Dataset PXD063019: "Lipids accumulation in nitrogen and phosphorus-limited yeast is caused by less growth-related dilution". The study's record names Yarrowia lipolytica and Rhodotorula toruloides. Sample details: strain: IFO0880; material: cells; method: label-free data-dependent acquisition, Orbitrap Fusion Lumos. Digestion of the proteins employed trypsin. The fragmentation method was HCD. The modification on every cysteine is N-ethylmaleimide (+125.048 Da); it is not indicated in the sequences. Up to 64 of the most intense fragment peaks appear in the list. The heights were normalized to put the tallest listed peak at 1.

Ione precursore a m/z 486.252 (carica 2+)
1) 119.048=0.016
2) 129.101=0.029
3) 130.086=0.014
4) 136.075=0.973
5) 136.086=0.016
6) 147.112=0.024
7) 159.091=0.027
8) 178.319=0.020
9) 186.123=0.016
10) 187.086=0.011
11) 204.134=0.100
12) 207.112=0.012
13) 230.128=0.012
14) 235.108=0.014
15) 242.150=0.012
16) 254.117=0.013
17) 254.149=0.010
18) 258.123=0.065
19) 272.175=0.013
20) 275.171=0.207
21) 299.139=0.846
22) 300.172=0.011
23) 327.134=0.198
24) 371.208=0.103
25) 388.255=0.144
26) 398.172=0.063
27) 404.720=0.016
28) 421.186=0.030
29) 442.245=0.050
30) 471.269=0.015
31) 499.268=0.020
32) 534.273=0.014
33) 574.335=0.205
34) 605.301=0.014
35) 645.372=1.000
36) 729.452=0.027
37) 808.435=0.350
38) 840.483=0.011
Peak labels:
| m/z | ion |
|---|---|
| 147.112 | y1+ |
| 204.134 | y2+ |
| 275.171 | y3+ |
| 388.255 | y4+ |
| 574.335 | y5+ |
| 645.372 | y6+ |
| 808.435 | y7+ |
| 404.720 | y7++ |
| 327.134 | b2+ |
| 398.172 | b3+ |
| 129.101 | y1-H2O+ |
| 130.086 | y1-NH3+ |
| 186.123 | y2-H2O+ |
| 299.139 | a2+ |
| 207.112 | int(YA-CO) |
| 230.128 | int(AW-CO) |
| 235.108 | int(YA) |
| 242.150 | int(LAG) |
| 258.123 | int(AW) |
| 272.175 | int(WL-CO) |
| 300.172 | int(WL) |
| 371.208 | int(AWL) |
| 421.186 | int(YAW) |
| 442.245 | int(AWLA) |
| 534.273 | int(YAWL) |
| 136.075 | immonium Y |
| 159.091 | immonium W |
Best match: YYAWLAGK (prob. 0.99)
PTMs: none
Matched intensity: 96%
Cleavages seen: 7 of 7
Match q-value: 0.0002
Observed mass: 970.489 Da
Stretches of unproven order: none